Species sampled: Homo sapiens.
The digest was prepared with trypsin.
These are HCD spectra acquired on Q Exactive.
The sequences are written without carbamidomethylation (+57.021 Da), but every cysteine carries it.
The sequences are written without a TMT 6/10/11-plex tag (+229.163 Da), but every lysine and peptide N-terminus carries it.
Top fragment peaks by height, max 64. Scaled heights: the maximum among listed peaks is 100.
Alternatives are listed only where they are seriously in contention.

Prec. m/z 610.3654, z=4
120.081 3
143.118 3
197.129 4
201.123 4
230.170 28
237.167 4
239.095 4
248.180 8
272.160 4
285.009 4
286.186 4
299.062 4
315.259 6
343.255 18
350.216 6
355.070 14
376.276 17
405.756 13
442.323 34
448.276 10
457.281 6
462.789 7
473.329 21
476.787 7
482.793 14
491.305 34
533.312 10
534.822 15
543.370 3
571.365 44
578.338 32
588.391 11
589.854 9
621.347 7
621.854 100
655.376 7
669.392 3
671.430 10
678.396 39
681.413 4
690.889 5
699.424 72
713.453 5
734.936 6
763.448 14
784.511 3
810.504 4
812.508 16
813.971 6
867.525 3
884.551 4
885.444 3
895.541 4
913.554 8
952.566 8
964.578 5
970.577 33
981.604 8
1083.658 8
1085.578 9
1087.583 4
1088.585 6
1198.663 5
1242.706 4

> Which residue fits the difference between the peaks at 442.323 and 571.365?
The residue mass of glutamate (E) is 129.043, which matches the gap of 129.042.

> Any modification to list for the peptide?
No modifications to list.

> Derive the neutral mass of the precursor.
Multiplying (m/z − 1.00728) by 4 gives a neutral mass of 2437.432 Da.

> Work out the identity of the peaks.
y1 at 376.276, y6 at 884.551, y7 at 981.604, y7 2+ at 491.305, y8 2+ at 534.822, y9 2+ at 578.338, y10 at 1242.706, y10 2+ at 621.854, y11 2+ at 678.396, y12 2+ at 734.936, y13 2+ at 763.448, y14 2+ at 813.971, b1 at 343.255, b2 at 442.323, b3 at 571.365, b4 at 699.424, b5 at 812.508, b6 at 913.554, b7 at 970.577, b8 at 1083.658, y4-NH3 at 713.453, y5-NH3 at 810.504, y5-NH3 2+ at 405.756, y6-NH3 at 867.525, y7-NH3 at 964.578, y7-NH3 2+ at 482.793, y11-H2O 2+ at 669.392, b4-H2O at 681.413, b6-H2O at 895.541, b7-H2O at 952.566, a1 at 315.259, a3 at 543.370, a4 at 671.430, a5 at 784.511, internal-IS at 201.123, internal-LTG at 272.160, tag ion at 230.170

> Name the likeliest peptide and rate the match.
LVEQLTGLISSSPGPPTRK, probability 0.99

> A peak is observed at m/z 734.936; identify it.
m/z 734.936: y12 2+, the last 12 residues (LISSSPGPPTRK), charge 2+.

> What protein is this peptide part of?
HEAT repeat-containing protein 5B (HEATR5B, Q9P2D3), residues 52 to 70.

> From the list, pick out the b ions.
b1, b2, b3, b4, b5, b6, b7 and b8.